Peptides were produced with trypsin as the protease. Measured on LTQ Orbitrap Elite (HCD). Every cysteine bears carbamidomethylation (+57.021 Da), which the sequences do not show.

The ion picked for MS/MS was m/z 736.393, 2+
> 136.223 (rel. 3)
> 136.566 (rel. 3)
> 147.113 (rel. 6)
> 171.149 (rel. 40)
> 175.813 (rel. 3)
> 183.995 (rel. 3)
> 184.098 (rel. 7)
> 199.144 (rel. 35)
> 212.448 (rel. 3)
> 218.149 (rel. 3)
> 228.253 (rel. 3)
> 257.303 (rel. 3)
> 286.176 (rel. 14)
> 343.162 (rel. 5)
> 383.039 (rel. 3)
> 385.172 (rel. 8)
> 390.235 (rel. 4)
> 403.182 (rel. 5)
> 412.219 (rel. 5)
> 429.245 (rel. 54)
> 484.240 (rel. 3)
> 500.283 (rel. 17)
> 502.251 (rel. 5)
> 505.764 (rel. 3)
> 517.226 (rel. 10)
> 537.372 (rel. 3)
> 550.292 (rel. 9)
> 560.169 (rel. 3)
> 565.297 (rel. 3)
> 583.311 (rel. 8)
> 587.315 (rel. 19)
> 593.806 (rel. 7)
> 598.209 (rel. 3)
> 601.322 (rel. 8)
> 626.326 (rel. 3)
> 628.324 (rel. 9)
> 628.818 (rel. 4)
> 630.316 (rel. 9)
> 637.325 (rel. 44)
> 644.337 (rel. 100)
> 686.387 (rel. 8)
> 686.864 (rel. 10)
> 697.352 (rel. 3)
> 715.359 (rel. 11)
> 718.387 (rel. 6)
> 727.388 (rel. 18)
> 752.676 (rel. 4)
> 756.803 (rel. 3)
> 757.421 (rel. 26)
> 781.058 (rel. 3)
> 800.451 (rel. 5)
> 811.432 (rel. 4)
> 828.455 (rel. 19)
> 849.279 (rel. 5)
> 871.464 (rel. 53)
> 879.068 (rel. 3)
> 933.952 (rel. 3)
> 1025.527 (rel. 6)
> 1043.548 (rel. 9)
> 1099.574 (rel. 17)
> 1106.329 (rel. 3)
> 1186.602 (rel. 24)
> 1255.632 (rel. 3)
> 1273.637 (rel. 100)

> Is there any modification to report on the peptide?
Yes. Modification(s): succinylation on K5.

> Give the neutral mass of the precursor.
Applying (m/z − 1.00728) × 2 yields 1470.771 Da.

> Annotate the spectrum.
147.113  y1 +K
218.149  y2 +A
429.245  y4 +PN
500.283  y5 +A
587.315  y6 +S
644.337  y7 +G
757.421  y8 +I
871.464  y9 +N
1099.574  y10 +K(succ)
550.292  y10²⁺
1186.602  y11 +S
593.806  y11²⁺
1273.637  y12 +S
637.325  y12²⁺
686.864  y13²⁺ +V
199.144  b2 +VV
286.176  b3 +S
601.322  b5 +SK(succ)
715.359  b6 +N
828.455  b7 +I
1043.548  b10 +GSA
412.219  y4-NH3
626.326  y7-H2O
1255.632  y12-H2O
628.324  y12-H2O²⁺
583.311  b5-H2O
697.352  b6-H2O
1025.527  b10-H2O
171.149  a2
800.451  a7
727.388  precursor-H2O²⁺
343.162  int. K(succ)N
385.172  int. SSK(succ)-H2O
403.182  int. SSK(succ)
502.251  int. VSSK(succ)
517.226  int. SSK(succ)N

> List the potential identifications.
VVSSK(succ)NIGSAPNAK [confident]